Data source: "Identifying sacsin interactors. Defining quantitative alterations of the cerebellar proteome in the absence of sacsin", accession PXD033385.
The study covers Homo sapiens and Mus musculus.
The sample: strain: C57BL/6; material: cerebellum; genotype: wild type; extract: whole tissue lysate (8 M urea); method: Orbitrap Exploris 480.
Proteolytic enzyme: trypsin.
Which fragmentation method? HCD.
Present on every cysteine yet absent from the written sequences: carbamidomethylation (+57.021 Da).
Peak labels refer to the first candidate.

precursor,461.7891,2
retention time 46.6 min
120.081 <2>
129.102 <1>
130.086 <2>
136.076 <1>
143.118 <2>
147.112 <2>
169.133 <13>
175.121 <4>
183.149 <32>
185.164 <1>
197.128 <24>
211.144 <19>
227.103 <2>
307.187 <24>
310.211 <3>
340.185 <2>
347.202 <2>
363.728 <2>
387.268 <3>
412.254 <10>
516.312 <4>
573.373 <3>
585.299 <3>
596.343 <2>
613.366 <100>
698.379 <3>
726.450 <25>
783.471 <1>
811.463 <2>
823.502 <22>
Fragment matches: 175.121 y1 | 387.268 y3 | 516.312 y4 | 613.366 y5 | 307.187 y5^2 | 726.450 y6 | 363.728 y6^2 | 823.502 y7 | 412.254 y7^2 | 197.128 b2 | 310.211 b3 | 596.343 y5-NH3 | 169.133 a2 | 183.149 internal PL-CO | 211.144 internal PL | 227.103 internal PE | 340.185 internal LPE
Possible identities:
1. VPLPELVR | secure, 99%
Mods: none; Elemental formula: C43H75N11O11; Calculated monoisotopic mass: 921.5648 Da; Precursor mass error: -1.2 ppm; Source protein: Ubiquitin carboxyl-terminal hydrolase 5 (Usp5, P56399); Organism: Mus musculus; Measured neutral mass: 921.564 Da; Residues the ladder does not order: L6-V7